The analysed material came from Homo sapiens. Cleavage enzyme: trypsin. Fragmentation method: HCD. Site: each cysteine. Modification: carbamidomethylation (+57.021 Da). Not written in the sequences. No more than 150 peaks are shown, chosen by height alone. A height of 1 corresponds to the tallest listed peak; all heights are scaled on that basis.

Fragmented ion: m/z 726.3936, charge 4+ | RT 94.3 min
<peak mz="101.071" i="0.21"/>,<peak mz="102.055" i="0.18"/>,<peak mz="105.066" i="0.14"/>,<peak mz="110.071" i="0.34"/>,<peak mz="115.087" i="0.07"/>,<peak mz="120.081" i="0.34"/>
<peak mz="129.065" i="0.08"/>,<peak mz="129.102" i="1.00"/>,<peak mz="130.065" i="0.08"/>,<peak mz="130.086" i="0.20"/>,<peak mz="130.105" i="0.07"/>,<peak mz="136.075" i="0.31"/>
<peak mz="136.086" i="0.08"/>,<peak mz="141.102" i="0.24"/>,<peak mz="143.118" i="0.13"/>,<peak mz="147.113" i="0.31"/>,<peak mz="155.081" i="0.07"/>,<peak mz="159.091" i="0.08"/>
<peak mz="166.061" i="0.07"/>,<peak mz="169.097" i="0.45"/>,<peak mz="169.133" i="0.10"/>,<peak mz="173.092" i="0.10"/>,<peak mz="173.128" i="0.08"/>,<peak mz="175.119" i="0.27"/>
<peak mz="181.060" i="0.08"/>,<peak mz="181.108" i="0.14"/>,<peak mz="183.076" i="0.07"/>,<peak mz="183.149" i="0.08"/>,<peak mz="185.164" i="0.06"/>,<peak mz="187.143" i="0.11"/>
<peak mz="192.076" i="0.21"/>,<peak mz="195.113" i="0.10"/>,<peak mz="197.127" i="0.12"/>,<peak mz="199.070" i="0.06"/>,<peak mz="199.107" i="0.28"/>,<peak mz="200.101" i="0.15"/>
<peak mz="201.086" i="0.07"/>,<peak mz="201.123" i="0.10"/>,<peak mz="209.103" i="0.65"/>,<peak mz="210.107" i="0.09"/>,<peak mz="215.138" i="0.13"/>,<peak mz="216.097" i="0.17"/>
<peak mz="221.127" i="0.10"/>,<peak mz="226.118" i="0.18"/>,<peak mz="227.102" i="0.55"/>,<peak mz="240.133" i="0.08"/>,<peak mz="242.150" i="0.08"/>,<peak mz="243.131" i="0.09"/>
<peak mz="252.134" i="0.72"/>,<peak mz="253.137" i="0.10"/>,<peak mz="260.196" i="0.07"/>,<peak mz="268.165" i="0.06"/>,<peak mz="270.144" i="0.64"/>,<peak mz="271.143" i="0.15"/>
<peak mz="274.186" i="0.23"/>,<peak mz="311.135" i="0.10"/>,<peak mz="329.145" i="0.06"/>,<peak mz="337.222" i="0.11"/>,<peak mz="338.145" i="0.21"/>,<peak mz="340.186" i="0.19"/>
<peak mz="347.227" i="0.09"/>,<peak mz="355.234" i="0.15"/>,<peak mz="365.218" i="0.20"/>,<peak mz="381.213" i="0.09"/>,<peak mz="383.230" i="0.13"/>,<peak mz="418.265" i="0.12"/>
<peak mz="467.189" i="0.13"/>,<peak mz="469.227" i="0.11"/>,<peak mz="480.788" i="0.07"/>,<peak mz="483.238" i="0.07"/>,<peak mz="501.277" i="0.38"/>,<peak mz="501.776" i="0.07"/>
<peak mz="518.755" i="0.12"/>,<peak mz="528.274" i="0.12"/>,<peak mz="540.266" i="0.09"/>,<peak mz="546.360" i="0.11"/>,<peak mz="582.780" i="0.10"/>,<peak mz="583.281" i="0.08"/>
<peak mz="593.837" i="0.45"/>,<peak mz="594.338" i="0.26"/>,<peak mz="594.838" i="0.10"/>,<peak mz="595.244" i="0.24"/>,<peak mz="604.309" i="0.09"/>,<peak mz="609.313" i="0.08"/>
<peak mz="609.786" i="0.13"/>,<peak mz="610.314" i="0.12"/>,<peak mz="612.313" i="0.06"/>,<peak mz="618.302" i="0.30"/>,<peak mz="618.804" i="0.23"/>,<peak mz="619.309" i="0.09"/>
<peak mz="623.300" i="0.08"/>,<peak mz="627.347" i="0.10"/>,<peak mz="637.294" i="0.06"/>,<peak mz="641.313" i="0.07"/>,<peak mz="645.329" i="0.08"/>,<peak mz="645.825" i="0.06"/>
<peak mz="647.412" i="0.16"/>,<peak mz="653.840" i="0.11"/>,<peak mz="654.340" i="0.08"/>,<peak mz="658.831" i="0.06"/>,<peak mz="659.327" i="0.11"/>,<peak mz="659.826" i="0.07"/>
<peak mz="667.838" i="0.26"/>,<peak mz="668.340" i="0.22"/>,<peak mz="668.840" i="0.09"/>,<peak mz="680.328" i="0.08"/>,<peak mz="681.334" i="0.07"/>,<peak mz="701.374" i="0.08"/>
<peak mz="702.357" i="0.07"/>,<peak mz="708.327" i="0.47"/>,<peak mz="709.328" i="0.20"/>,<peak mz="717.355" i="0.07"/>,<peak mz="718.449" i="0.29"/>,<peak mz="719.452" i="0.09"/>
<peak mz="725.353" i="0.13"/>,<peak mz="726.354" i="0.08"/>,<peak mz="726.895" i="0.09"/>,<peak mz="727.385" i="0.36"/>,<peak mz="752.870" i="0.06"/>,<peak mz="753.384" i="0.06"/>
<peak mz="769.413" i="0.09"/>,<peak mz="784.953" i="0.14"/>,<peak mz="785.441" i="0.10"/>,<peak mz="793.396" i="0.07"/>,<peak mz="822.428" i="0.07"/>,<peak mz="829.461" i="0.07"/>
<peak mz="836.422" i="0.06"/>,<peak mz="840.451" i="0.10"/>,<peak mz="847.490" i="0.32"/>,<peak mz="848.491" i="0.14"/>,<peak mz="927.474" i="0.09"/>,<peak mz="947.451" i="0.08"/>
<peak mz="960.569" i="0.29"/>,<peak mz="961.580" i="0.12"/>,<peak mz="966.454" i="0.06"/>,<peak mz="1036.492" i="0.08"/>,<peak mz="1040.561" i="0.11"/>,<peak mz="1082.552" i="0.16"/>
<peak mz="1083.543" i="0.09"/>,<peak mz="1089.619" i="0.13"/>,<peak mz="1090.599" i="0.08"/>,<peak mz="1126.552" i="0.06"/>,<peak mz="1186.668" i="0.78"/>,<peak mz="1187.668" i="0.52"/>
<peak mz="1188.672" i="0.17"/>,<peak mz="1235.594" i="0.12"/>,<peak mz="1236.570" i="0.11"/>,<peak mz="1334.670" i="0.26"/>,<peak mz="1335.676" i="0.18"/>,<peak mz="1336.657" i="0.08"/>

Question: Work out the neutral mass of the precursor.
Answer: 2901.545 Da, calculated as (m/z − 1.00728) × 4.

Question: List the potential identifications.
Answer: AHEEQLKEAQAVPATLPELEATKASLK 99%

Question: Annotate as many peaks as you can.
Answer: 101.071 [Q immonium] | 102.055 [E immonium] | 110.071 [H immonium] | 129.102 [y1-18] | 130.086 [y1-17] | 130.105 [y1-18 M+1] | 147.113 [y1] | 181.108 [a2] | 201.123 [y4-17(2+)] | 209.103 [b2] | 210.107 [b2 M+1] | 252.134 [internal PAT-18] | 253.137 [internal PAT-18 M+1] | 260.196 [y2] | 268.165 [internal AVP] | 270.144 [internal PAT] | 311.135 [internal EAQ-18] | 329.145 [internal EAQ] | 338.145 [b3] | 340.186 [internal LPE] | 347.227 [y3] | 383.230 [internal PATL] | 418.265 [y4] | 467.189 [b4] | 469.227 [internal PELE] | 480.788 [y9(2+)] | 483.238 [b8(2+)] | 518.755 [b9(2+)] | 540.266 [internal PELEA] | 546.360 [y5] | 582.780 [b10(2+)] | 583.281 [b10(2+) M+1] | 593.837 [y11(2+)] | 594.338 [y11(2+) M+1] | 594.838 [y11(2+) M+2] | 595.244 [b5] | 609.786 [b11-17(2+)] | 618.302 [b11(2+)] | 618.804 [b11(2+) M+1] | 619.309 [b11(2+) M+2] | 641.313 [internal PELEAT] | 647.412 [y6] | 658.831 [b12-18(2+)] | 659.327 [b12-17(2+)] | 659.826 [b12-17(2+) M+1] | 667.838 [b12(2+)] | 668.340 [b12(2+) M+1] | 668.840 [b12(2+) M+2] | 708.327 [b6] | 709.328 [b6 M+1] | 718.449 [y7] | 719.452 [y7 M+1] | 784.953 [y15(2+)] | 793.396 [b15-18(2+)] | 836.422 [b7] | 847.490 [y8] | 848.491 [y8 M+1] | 947.451 [b8-18] | 960.569 [y9] | 961.580 [y9 M+1] | 1036.492 [b9] | 1089.619 [y10] | 1186.668 [y11] | 1187.668 [y11 M+1] | 1188.672 [y11 M+2] | 1235.594 [b11] | 1334.670 [b12] | 1335.676 [b12 M+1]

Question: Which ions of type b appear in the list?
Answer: b2, b3, b4, b5, b6, b7, b8, b9, b10, b11 and b12.

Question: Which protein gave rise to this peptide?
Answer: Plectin (PLEC, Q15149), residues 1244 to 1270.

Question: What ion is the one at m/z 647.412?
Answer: Peak m/z 647.412 -> y6: the last 6 residues (TKASLK), charge 1+.

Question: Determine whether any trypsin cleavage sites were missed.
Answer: 2 (after K7 and K23).